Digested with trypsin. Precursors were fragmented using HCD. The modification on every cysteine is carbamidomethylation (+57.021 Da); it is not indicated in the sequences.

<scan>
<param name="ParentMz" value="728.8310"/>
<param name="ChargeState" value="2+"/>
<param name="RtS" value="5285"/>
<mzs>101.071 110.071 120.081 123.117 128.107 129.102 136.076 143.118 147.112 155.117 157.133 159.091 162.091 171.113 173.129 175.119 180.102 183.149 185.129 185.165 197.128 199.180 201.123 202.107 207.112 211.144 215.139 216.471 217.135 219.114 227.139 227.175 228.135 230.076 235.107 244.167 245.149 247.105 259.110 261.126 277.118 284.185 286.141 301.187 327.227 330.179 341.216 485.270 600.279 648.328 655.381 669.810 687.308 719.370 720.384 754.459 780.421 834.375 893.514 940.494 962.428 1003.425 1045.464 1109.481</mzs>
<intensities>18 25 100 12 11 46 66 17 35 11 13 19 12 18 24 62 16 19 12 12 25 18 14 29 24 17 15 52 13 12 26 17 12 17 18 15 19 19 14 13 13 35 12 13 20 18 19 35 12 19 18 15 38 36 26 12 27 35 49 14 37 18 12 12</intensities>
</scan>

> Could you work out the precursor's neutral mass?
Evaluating 2 × (m/z − 1.00728) gives 1455.647 Da.

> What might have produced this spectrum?
- FSLM[Oxidation]QFSDYFR	almost certain, 99%

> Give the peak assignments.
[(120.081, "Imm-F"), (136.076, "Imm-Y"), (175.119, "y1"), (687.308, "y5"), (962.428, "y7"), (834.375, "y6"), (207.112, "a2"), (330.179, "b3-18"), (235.107, "b2"), (101.071, "Imm-Q"), (600.279, "y4"), (1109.481, "y8")]

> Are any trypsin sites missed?
Zero missed sites.

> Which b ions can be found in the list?
b2.

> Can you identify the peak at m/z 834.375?
What appears at m/z 834.375 is y6, namely the last 6 residues (FSDYFR), charge 1+.

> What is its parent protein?
Integrin alpha-X (Itgax, Q9QXH4), residues 189 to 199.